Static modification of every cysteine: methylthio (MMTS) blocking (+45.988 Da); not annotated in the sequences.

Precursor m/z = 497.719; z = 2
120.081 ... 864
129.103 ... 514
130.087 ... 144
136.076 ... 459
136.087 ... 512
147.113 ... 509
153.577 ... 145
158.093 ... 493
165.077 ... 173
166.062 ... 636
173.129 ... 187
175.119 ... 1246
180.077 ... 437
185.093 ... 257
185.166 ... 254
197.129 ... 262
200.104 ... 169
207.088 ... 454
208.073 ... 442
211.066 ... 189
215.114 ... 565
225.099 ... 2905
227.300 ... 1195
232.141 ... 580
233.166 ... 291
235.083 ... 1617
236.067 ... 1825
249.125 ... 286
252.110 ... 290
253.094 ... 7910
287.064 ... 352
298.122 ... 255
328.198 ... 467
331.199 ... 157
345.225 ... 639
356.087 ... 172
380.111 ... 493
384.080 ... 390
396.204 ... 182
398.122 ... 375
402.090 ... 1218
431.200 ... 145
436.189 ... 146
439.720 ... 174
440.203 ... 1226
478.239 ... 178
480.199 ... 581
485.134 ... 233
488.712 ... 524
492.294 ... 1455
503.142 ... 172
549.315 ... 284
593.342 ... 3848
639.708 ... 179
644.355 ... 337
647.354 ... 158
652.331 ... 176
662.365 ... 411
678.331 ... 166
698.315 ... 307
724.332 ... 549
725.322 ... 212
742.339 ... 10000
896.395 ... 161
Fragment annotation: 175.12: y1 +R | 232.14: y2 +G | 345.23: y3 +I | 492.29: y4 +F | 593.34: y5 +T | 742.34: y6 +C | 440.20: y7²⁺ +H | 253.09: b2 +DH | 402.09: b3 +C | 503.14: b4 +T | 158.09: y1-NH3 | 215.11: y2-NH3 | 328.20: y3-NH3 | 724.33: y6-H2O | 431.20: y7-H2O²⁺ | 235.08: b2-H2O | 384.08: b3-H2O | 225.10: a2 | 488.71: p-H2O²⁺ | 249.13: internal-TF | 287.06: internal-HC | 380.11: internal-CTF-H2O | 398.12: internal-CTF | 120.08: F immonium
ID: DHCTFIGR [strong, 90%]
PTMs: only the fixed ones
Chemical formula: C41H63N13O12S2
Measured neutral mass: 993.423 Da

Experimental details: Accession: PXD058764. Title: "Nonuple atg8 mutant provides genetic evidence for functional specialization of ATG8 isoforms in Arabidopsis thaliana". The sample was obtained from Arabidopsis thaliana. Conditions of this sample: strain: Col-0; material: seedlings, 7-day-old; extract: streptavidin pull-down of biotinylated proteins, on-bead trypsin digest. Cleaved with trypsin. Data were collected with HCD fragmentation on Orbitrap Exploris 480.